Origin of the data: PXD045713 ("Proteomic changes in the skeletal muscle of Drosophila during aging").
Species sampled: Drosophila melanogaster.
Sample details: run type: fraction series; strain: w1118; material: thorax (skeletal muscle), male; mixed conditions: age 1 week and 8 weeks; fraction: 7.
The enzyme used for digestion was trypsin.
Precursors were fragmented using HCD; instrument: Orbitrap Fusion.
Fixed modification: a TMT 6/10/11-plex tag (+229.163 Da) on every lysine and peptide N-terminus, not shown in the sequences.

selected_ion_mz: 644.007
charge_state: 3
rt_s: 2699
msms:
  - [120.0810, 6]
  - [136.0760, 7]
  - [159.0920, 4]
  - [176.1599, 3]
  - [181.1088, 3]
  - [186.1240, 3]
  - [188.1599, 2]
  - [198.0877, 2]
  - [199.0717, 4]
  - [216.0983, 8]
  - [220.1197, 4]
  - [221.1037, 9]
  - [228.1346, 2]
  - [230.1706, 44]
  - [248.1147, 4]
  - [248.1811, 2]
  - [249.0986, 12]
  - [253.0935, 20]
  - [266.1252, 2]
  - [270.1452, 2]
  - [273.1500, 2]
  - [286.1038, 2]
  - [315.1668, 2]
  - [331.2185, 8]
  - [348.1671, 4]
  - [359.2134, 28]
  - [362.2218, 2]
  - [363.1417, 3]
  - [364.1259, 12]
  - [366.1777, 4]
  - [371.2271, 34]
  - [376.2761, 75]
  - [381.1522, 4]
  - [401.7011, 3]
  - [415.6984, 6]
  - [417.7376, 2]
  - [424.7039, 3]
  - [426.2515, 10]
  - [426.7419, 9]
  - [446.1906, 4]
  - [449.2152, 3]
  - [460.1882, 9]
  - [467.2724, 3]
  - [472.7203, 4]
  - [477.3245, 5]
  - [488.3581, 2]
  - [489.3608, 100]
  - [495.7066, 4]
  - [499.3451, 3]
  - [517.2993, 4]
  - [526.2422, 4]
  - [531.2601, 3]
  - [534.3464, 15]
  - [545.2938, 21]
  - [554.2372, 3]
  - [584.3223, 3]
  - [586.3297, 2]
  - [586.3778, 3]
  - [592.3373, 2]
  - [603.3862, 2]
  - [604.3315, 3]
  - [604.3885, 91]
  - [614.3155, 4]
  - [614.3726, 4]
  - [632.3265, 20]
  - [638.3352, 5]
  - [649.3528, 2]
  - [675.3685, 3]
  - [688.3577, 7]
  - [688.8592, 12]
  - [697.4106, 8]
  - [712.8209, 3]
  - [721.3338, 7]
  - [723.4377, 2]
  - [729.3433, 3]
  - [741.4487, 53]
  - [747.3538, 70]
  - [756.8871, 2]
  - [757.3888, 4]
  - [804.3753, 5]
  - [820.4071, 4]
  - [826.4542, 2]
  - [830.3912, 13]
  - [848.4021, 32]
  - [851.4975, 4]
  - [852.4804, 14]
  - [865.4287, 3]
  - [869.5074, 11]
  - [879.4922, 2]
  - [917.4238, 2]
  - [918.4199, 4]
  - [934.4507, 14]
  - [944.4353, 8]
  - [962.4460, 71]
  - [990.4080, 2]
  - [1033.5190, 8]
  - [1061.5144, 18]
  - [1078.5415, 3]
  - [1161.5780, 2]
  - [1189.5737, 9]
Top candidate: EWSDTNVQHDIK (secure, 99%)
Modified residues: only the fixed ones; Chemical formula: C79[13C]8H134N20[15N]2O27; Theoretical neutral mass: 1928.9998 Da; Bonds covered: 11 of 11; Taxon: Drosophila melanogaster; Measured neutral mass: 1928.999 Da
Annotated peaks: 489.3608 is y2 | 604.3885 is y3 | 376.2761 is y1 | 962.4460 is b6 | 747.3538 is b4 | 741.4487 is y4 | 230.1706 is cleaved tag | 371.2271 is y4²⁺ | 848.4021 is b5 | 359.2134 is b1 | 545.2938 is b2 | 253.0935 is internal HD | 632.3265 is b3 | 1061.5144 is b7 | 852.4804 is y5-NH3 | 934.4507 is a6 | 830.3912 is b5-H2O | 869.5074 is y5 | 426.2515 is y5-H2O²⁺ | 1189.5737 is b8 | 426.7419 is y5-NH3²⁺ | 216.0983 is internal TN | 331.2185 is a1 | 944.4353 is b6-H2O | 1033.5190 is a7 | 721.3338 is b10²⁺ | 638.3352 is p-NH3³⁺ | 614.3155 is b3-H2O | 851.4975 is y5-H2O | 517.2993 is a2 | 159.0920 is imm(W) | 820.4071 is a5 | 381.1522 is internal QHD | 366.1777 is internal HDI | 586.3778 is y3-H2O | 712.8209 is b10-NH3²⁺ | 604.3315 is a3 | 729.3433 is b4-H2O | 592.3373 is y8²⁺ | 266.1252 is internal QH | 723.4377 is y4-H2O | 198.0877 is internal TN-H2O | 362.2218 is y4-H2O²⁺ | 1161.5780 is a8 | 315.1668 is internal TNV | 228.1346 is internal VQ